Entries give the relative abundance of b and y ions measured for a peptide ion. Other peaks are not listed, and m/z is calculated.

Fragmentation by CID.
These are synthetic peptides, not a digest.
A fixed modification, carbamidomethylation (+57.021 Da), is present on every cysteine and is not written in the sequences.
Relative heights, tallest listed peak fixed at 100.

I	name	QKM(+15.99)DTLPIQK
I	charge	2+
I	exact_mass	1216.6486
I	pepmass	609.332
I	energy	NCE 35
         M/Z     Relative   annotation
======================================
     485.308          100          y4+
     699.440           33          y6+
     814.467           17          y7+
     961.502           50          y8+

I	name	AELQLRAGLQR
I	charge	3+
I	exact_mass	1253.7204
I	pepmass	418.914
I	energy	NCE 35
         M/Z     Relative   annotation
======================================
     201.087           13          b2+
     314.171            2          b3+
     350.714            3         y6++
     356.211            5         b6++
     391.730            2         b7++
     407.256           18         y7++
     471.286           12         y8++
     473.283            1          y4+
     527.828          100         y9++
     544.320            5          y5+
     555.314            1          b5+
     592.349            6        y10++

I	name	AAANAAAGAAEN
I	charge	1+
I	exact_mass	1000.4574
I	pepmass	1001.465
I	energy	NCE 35
         M/Z     Relative   annotation
======================================
     470.236            3          b6+
     532.236           33          y6+
     541.273            8          b7+
     598.294           18          b8+
     603.273            6          y7+
     669.331           47          b9+
     674.310            9          y8+
     740.369           54         b10+
     788.353            5          y9+
     859.390            7         y10+
     869.411          100         b11+

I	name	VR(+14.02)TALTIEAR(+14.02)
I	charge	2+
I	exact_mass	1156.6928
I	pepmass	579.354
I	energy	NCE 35
         M/Z     Relative   annotation
======================================
     189.135            8          y1+
     260.172           61          y2+
     270.192            2          b2+
     302.177            3         y5++
     358.719            1         y6++
     371.240            2          b3+
     385.250            2         b7++
     389.214            2          y3+
     442.277            2          b4+
     449.771            2         b8++
     485.290            3         b9++
     502.298            3          y4+
     529.819            2         y9++
     555.361            9          b5+
     603.346            5          y5+
     656.409            4          b6+
     716.430            5          y6+
     769.493            8          b7+
     787.467            9          y7+
     888.515           21          y8+
     898.536          100          b8+
     969.573           17          b9+

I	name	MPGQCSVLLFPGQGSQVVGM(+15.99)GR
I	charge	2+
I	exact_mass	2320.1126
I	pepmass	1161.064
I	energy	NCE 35
         M/Z     Relative   annotation
======================================
     414.181            1          b4+
     436.197            3          y4+
     535.266            2          y5+
     574.211            2          b5+
     634.334            1          y6+
     724.869            2        y14++
     760.312            4          b7+
     762.393            2          y7+
     849.425            2          y8+
     873.396            6          b8+
     874.462            3        y17++
     906.446            8          y9+
     954.477            2        y18++
     986.480           15          b9+
    1018.506            1        y19++
    1034.505            3         y10+
    1047.017            3        y20++
    1091.526            5         y11+
    1095.543            5        y21++
    1133.548           33         b10+
    1188.579          100         y12+
    1287.622            1         b12+
    1335.647           50         y13+
    1415.681            3         b13+
    1448.731           17         y14+
    1561.816           14         y15+
    1660.884            2         y16+
    1687.793            1         b16+
    1747.916            2         y17+
    1786.861            2         b17+
    1885.930            4         b18+
    1907.947            1         y18+

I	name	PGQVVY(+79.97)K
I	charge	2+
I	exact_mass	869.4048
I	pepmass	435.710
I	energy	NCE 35
         M/Z     Relative   annotation
======================================
     147.113            6          y1+
     155.081           17          b2+
     283.140           76          b3+
     358.673            4         y5++
     382.208           44          b4+
     387.183            8         y6++
     390.142           74          y2+
     481.277           22          b5+
     489.211           92          y3+
     588.279          100          y4+
     716.338            7          y5+
     724.307           15          b6+
     773.359           72          y6+

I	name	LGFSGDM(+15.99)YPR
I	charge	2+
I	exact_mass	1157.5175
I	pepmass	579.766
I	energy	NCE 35
         M/Z     Relative   annotation
======================================
     171.113            1          b2+
     175.119            2          y1+
     272.172           20          y2+
     318.181           10          b3+
     377.663            2         y6++
     405.213           11          b4+
     421.179           11         y7++
     435.235           14          y3+
     462.235            5          b5+
     494.713          100         y8++
     523.224           16         y9++
     697.297           15          y5+
     724.297            4          b7+
     754.319           66          y6+
     841.351           86          y7+
     887.360           11          b8+
     984.413            2          b9+
     988.419           10          y8+
    1045.441           13          y9+

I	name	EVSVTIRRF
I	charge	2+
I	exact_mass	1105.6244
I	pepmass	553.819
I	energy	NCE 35
         M/Z     Relative   annotation
======================================
     166.086            4          y1+
     229.118            4          b2+
     322.187            6          y2+
     396.248            4         y6++
     415.219            2          b4+
     439.764           11         y7++
     471.280          100         b8++
     489.298           89         y8++
     692.420            4          y5+
     785.452            6          b7+
     791.489            4          y6+
     941.553            6          b8+
     977.589            2          y8+

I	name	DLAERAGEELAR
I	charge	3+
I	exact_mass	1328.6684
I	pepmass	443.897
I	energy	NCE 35
         M/Z     Relative   annotation
======================================
     229.118           10          b2+
     246.156            1          y2+
     300.155            2          b3+
     359.240            2          y3+
     451.246            2         y8++
     486.225            1         b9++
     488.283            2          y4+
     515.767            9         y9++
     542.767            2        b10++
     551.286          100        y10++
     607.828            1        y11++

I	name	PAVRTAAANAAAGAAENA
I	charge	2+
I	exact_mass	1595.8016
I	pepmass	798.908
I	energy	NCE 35
         M/Z     Relative   annotation
======================================
     333.140            5          y3+
     404.178           10          y4+
     424.267            6          b4+
     426.738            6         b9++
     462.257            3        b10++
     475.215            4          y5+
     497.775           12        b11++
     525.314            5          b5+
     532.236           17          y6+
     533.294           10        b12++
     561.804           22        b13++
     596.352           17          b6+
     597.323           27        b14++
     603.273           31          y7+
     632.841           21        b15++
     665.329            2        y15++
     667.389           28          b7+
     674.310           20          y8+
     697.363           67        b16++
     714.863            3        y16++
     738.426           31          b8+
     745.348           32          y9+
     750.382            2        y17++
     754.384          100        b17++
     852.469           32          b9+
     859.390           11         y10+
     923.506           47         b10+
     930.428           10         y11+
     994.543           82         b11+
    1001.465            6         y12+
    1065.580           91         b12+
    1072.502            3         y13+
    1122.601           17         b13+
    1173.549            2         y14+
    1193.639           62         b14+
    1264.676           30         b15+
    1329.651            2         y15+
    1393.718           10         b16+

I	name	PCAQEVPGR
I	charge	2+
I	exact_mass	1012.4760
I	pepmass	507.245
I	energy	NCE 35
         M/Z     Relative   annotation
======================================
     175.119            5          y1+
     232.140            4          y2+
     258.091           39          b2+
     329.193          100          y3+
     428.262           48          y4+
     457.186           15          b4+
     458.719           12         y8++
     557.304           36          y5+
     586.229           18          b5+
     685.297           60          b6+
     756.400           91          y7+
     782.350            1          b7+
     916.431           17          y8+

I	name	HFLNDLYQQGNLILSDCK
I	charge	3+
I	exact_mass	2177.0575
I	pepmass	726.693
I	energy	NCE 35
         M/Z     Relative   annotation
======================================
     256.634            3         b4++
     285.135            3          b2+
     307.143           14          y2+
     370.690            2         b6++
     398.219            2          b3+
     422.170           27          y3+
     452.222           19         b7++
     481.752            1         y8++
     509.202           72          y4+
     510.263           16         y9++
     512.262            3          b4+
     516.251            8         b8++
     574.292           12        y10++
     580.280           12         b9++
     608.791           15        b10++
     622.286           69          y5+
     627.289           10          b5+
     638.322           22        y11++
     665.812           17        b11++
     719.853            2        y12++
     735.371           35          y6+
     740.373           32          b6+
     778.896           85        b13++
     833.909            1        y14++
     835.438          100        b14++
     848.455            9          y7+
     878.954           53        b15++
     903.436           30          b7+
     936.468           13        b16++
     962.498            8          y8+
    1016.483           13        b17++
    1019.519           27          y9+
    1031.495           13          b8+
    1147.578           12         y10+
    1159.553            9          b9+
    1216.575            3         b10+
    1275.636            2         y11+
    1330.617            2         b11+
    1443.702            1         b12+

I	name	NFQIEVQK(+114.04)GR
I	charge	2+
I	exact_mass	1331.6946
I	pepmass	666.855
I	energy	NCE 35
         M/Z     Relative   annotation
======================================
     232.140           17          y2+
     262.119           10          b2+
     351.206            2         y5++
     390.177           60          b3+
     472.270            5         y7++
     474.278           35          y3+
     503.261           28          b4+
     536.299           19         y8++
     551.288            1         b8++
     579.799            2         b9++
     602.337           67          y4+
     609.833           41         y9++
     632.304           21          b5+
     701.405           52          y5+
     731.372           24          b6+
     830.448          100          y6+
     859.431           12          b7+
     943.532           69          y7+
    1071.591           24          y8+
    1101.569           18          b8+
    1158.590            4          b9+